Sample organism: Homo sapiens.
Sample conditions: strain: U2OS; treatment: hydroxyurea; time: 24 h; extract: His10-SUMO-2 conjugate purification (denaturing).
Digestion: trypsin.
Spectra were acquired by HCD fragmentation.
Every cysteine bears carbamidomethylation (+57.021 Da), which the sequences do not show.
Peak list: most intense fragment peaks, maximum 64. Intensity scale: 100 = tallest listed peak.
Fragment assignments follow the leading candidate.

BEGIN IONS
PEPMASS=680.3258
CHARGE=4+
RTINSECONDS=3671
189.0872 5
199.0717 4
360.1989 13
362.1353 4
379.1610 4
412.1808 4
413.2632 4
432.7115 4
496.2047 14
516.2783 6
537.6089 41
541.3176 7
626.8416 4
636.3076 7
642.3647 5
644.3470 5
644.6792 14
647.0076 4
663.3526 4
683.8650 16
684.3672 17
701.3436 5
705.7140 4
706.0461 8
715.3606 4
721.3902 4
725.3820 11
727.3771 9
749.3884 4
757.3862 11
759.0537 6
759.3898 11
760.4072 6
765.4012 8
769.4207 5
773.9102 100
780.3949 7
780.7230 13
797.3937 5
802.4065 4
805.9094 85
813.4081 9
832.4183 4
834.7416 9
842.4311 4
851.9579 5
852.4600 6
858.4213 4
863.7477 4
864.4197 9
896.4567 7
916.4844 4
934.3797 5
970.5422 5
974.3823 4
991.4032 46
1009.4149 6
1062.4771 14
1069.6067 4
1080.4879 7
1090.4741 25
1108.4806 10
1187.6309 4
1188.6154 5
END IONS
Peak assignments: a2 (189.0872) | b2-H2O (199.0717) | y3 (360.1989) | b3-H2O (362.1353) | b8-H2O++ (496.2047) | y13+++ (537.6089) | y10++ (626.8416) | y5 (636.3076) | y11++ (683.8650) | y17+++ (684.3672) | y12-CH4SO++ (725.3820) | y6 (749.3884) | y12++ (757.3862) | y13-CH4SO++ (773.9102) | y19+++ (780.3949) | y19+++ M+1 (780.7230) | y13-NH3++ (797.3937) | y13++ (805.9094) | y20+++ (834.7416) | y21+++ (863.7477) | y7 (896.4567) | b7-H2O (934.3797) | b8-H2O (991.4032) | b8 (1009.4149) | a9 (1080.4879) | b9-H2O (1090.4741) | b9 (1108.4806)
Candidate peptides:
1) ESYCQRQGVPM[Oxidation]NSLRFLFEGQR | 99%
Modified residues: oxidation on M11
Molecular formula: C116H180N36O36S2
Bonds covered: 13 of 21
Taxon: Homo sapiens
Order not fixed by the main ion series: C4-Q5, R6-G8, S13-R15, F18-E19, G20-R22